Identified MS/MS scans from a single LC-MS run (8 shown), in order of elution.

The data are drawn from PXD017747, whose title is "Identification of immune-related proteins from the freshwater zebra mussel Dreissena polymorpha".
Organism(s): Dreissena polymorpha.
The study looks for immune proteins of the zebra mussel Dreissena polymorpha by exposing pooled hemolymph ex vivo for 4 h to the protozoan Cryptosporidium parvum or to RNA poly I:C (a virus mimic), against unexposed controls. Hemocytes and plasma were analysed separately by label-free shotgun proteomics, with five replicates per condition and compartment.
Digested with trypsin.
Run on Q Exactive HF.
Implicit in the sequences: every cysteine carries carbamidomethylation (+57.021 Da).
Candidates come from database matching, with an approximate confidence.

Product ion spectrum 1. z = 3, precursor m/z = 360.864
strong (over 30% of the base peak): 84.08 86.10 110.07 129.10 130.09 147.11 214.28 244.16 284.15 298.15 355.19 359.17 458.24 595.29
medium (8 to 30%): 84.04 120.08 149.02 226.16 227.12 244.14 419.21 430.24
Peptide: SRDVHLEPK, 99%
Fragment assignments: 147.11 = y1 +K; 244.16 = y2 +P; 244.14 = b2 +SR; 359.17 = b3 +D; 458.24 = b4 +V; 595.29 = b5 +H; 298.15 = b5++; 419.21 = b7++ +LE; 129.10 = y1-H2O; 130.09 = y1-NH3; 226.16 = y2-H2O; 355.19 = y3-H2O; 227.12 = b2-NH3; 430.24 = a4; 84.04 = immonium E-H2O; 84.08 = immonium K-NH3; 86.10 = immonium L/I; 110.07 = immonium H

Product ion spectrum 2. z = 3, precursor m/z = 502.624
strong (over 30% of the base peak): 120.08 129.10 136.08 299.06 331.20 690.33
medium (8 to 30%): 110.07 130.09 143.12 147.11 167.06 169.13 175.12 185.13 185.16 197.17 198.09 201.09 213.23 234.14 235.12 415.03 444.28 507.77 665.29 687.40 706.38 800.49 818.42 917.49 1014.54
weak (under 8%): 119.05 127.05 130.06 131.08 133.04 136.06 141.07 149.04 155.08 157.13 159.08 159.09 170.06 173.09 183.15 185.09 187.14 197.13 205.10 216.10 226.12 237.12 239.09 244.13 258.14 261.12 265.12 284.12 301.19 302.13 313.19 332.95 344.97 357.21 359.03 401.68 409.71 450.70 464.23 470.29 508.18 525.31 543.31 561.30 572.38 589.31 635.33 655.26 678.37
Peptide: KLAETYIDKLPSK, 99%
Fragment assignments: 147.11 = y1 +K; 234.14 = y2 +S; 331.20 = y3 +P; 444.28 = y4 +L; 572.38 = y5 +K; 687.40 = y6 +D; 800.49 = y7 +I; 543.31 = b5; 706.38 = b6 +Y; 129.10 = y1-H2O; 130.09 = y1-NH3; 313.19 = y3-H2O; 525.31 = b5-H2O; 302.13 = int AET; 357.21 = int IDK; 136.08 = immonium Y

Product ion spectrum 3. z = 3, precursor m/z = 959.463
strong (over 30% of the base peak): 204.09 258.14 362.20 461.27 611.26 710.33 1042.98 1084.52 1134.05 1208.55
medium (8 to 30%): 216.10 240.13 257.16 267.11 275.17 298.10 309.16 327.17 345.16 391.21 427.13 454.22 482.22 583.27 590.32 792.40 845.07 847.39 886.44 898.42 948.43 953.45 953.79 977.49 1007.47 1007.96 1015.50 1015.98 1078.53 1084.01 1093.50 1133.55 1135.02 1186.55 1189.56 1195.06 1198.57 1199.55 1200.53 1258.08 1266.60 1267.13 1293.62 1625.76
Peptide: ALCHEVHTFRPFSSETGGATTEVSQK, 99%
Fragment assignments: 275.17 = y2 +QK; 362.20 = y3 +S; 461.27 = y4 +V; 792.40 = y7 +TTE; 977.49 = y10 +GGA; 1078.53 = y11 +T; 1625.76 = y16; 1015.50 = y19++ +TFR; 1084.01 = y20++ +H; 1133.55 = y21++ +V; 1266.60 = y23++ +HE; 345.16 = b3 +ALC; 482.22 = b4 +H; 611.26 = b5 +E; 710.33 = b6 +V; 847.39 = b7 +H; 948.43 = b8 +T; 1007.47 = b18++; 1042.98 = b19++ +A; 1093.50 = b20++ +T; 1208.55 = b22++ +TE; 1258.08 = b23++ +V; 257.16 = y2-H2O; 258.14 = y2-NH3; 1189.56 = y12-H2O; 1135.02 = b21-H2O++; 1199.55 = b22-H2O++; 454.22 = a4; 953.45 = prec-H2O+++; 953.79 = prec-NH3+++; 216.10 = int SQ; 267.11 = int HE; 298.10 = int CH; 1084.52 = y20++ 13C; 1134.05 = y21++ 13C

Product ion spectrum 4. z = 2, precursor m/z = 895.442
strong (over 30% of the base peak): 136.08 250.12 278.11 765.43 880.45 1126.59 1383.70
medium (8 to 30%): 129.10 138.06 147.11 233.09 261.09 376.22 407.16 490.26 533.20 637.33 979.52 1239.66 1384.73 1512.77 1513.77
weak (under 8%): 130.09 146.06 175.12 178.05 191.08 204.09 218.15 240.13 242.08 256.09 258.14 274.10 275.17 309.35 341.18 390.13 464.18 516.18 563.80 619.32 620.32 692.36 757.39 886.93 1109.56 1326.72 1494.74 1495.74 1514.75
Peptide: NYEGSIFVDKFNTGAK, 99%
Fragment assignments: 147.11 = y1 +K; 218.15 = y2 +A; 275.17 = y3 +G; 376.22 = y4 +T; 490.26 = y5 +N; 637.33 = y6 +F; 880.45 = y8 +DK; 979.52 = y9 +V; 1126.59 = y10 +F; 563.80 = y10++; 1239.66 = y11 +I; 1326.72 = y12 +S; 692.36 = y13++ +G; 1512.77 = y14 +E; 278.11 = b2 +NY; 407.16 = b3 +E; 464.18 = b4 +G; 129.10 = y1-H2O; 130.09 = y1-NH3; 258.14 = y3-NH3; 619.32 = y6-H2O; 1109.56 = y10-NH3; 1495.74 = y14-NH3; 261.09 = b2-NH3; 390.13 = b3-NH3; 533.20 = b5-H2O; 250.12 = a2; 886.93 = prec-NH3++; 256.09 = int EGS-H2O; 274.10 = int EGS; 136.08 = immonium Y; 1513.77 = y14 13C

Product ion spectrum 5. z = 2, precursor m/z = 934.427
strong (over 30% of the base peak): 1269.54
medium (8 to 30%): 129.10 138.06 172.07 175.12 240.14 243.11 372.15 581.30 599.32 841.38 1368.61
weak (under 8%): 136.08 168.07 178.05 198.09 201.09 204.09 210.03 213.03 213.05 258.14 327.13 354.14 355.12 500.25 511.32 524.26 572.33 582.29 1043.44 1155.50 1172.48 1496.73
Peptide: GNAEKVPESDMWWYR, 99%
Fragment assignments: 175.12 = y1 +R; 524.26 = y3 +WY; 841.38 = y5 +MW; 1043.44 = y7 +SD; 1172.48 = y8 +E; 1269.54 = y9 +P; 1368.61 = y10 +V; 172.07 = b2 +GN; 243.11 = b3 +A; 372.15 = b4 +E; 500.25 = b5 +K; 599.32 = b6 +V; 354.14 = b4-H2O; 355.12 = b4-NH3; 581.30 = b6-H2O; 582.29 = b6-NH3; 201.09 = int AE; 240.14 = int EK-H2O; 258.14 = int EK; 136.08 = immonium Y

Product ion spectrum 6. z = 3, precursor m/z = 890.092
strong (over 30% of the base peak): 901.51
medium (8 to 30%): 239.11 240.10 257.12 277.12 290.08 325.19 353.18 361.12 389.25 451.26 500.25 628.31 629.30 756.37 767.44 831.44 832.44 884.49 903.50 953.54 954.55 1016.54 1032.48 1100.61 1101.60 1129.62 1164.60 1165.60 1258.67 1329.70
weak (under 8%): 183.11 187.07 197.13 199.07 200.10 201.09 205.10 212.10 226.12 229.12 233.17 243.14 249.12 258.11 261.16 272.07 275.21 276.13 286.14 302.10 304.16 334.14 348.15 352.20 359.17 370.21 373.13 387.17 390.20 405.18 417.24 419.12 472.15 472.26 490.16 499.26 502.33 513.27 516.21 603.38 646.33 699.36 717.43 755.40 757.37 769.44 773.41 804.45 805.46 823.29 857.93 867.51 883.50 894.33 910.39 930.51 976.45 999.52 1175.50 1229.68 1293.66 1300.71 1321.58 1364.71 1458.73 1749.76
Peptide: QQIFEAGFECEAELDPSNTLNKK, 99%
Fragment assignments: 275.21 = y2 +KK; 389.25 = y3 +N; 502.33 = y4 +L; 603.38 = y5 +T; 717.43 = y6 +N; 804.45 = y7 +S; 901.51 = y8 +P; 451.26 = y8++; 1016.54 = y9 +D; 1129.62 = y10 +L; 1258.67 = y11 +E; 1329.70 = y12 +A; 1458.73 = y13 +E; 976.45 = y17++; 257.12 = b2 +QQ; 370.21 = b3 +I; 646.33 = b5 +FE; 883.50 = y8-H2O; 884.49 = y8-NH3; 999.52 = y9-NH3; 239.11 = b2-H2O; 240.10 = b2-NH3; 352.20 = b3-H2O; 353.18 = b3-NH3; 499.26 = b4-H2O; 500.25 = b4-NH3; 628.31 = b5-H2O; 629.30 = b5-NH3; 699.36 = b6-H2O; 756.37 = b7-H2O; 757.37 = b7-NH3; 1032.48 = b9-H2O; 1321.58 = b11-H2O; 1749.76 = b15-H2O; 201.09 = int EA; 205.10 = int GF; 233.17 = int IF-CO; 243.14 = int NK; 249.12 = int FE-CO; 258.11 = int EAG; 261.16 = int IF; 272.07 = int EC-H2O; 276.13 = int AGF; 277.12 = int FE; 290.08 = int EC; 334.14 = int GFE; 348.15 = int FEA; 361.12 = int CEA; 390.20 = int IFE; 405.18 = int FEAG; 419.12 = int ECE; 490.16 = int ECEA; 513.27 = int PSNTL
Likely co-fragmented peptide: IDGEAQFSVPM(ox)AVIER [z=2] - 229.12 = b2; 286.14 = b3; 304.16 = y2; 831.44 = y7; 930.51 = y8; 1164.60 = y10

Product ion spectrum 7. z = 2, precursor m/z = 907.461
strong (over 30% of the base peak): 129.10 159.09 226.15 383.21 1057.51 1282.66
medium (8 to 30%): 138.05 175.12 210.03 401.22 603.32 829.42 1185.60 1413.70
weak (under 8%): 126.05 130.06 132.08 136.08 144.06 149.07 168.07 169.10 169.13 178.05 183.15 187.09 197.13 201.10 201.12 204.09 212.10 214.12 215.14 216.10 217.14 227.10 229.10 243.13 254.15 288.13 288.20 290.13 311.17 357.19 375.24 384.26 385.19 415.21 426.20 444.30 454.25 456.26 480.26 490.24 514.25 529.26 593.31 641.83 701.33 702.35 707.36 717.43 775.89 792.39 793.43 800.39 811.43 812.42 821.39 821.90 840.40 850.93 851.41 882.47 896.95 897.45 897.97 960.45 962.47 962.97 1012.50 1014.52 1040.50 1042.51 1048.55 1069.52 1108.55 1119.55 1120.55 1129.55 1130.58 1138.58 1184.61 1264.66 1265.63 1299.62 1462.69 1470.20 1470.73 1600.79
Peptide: LTWMPKPMPELWER, 99%
Fragment assignments: 175.12 = y1 +R; 490.24 = y3 +WE; 603.32 = y4 +L; 829.42 = y6 +PE; 960.45 = y7 +M; 1057.51 = y8 +P; 529.26 = y8++; 1185.60 = y9 +K; 593.31 = y9++; 1282.66 = y10 +P; 641.83 = y10++; 1413.70 = y11 +M; 707.36 = y11++; 800.39 = y12++ +W; 850.93 = y13++ +T; 215.14 = b2 +LT; 401.22 = b3 +W; 1040.50 = y8-NH3; 1264.66 = y10-H2O; 1265.63 = y10-NH3; 197.13 = b2-H2O; 383.21 = b3-H2O; 514.25 = b4-H2O; 201.10 = int MP-CO; 226.15 = int PK; 227.10 = int PE; 229.10 = int MP; 243.13 = int EL; 288.13 = int TW; 357.19 = int MPK; 454.25 = int MPKP; 159.09 = immonium W

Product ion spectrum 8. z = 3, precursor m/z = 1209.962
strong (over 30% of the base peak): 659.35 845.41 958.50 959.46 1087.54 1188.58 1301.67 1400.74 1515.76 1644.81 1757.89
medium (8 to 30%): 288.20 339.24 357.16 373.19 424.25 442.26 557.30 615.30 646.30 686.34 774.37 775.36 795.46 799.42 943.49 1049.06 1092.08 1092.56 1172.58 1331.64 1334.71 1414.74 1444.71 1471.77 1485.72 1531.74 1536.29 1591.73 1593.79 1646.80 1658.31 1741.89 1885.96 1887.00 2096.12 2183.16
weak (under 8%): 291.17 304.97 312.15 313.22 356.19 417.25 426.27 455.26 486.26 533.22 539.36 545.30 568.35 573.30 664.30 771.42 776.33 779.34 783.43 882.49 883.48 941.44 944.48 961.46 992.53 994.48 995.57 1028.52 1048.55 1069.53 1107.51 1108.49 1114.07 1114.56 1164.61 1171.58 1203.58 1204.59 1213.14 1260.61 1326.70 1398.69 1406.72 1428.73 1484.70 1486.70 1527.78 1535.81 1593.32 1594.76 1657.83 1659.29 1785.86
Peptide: LAEEDEICPFEISPIKIKDVITEIADNQEIR, 90%
Fragment assignments: 288.20 = y2 +IR; 417.25 = y3 +E; 545.30 = y4 +Q; 659.35 = y5 +N; 774.37 = y6 +D; 845.41 = y7 +A; 958.50 = y8 +I; 1087.54 = y9 +E; 1188.58 = y10 +T; 1301.67 = y11 +I; 1400.74 = y12 +V; 1515.76 = y13 +D; 1334.71 = y23++; 1414.74 = y24++ +C; 1535.81 = y26++ +EI; 1593.32 = y27++ +D; 1657.83 = y28++ +E; 1757.89 = y30++ +AE; 1114.56 = b19++; 1069.53 = y9-H2O; 1171.58 = y10-NH3; 1048.55 = b18-NH3++; 339.24 = int PIK; 426.27 = int SPIK; 1049.06 = b18-NH3++ 13C; 1658.31 = y28++ 13C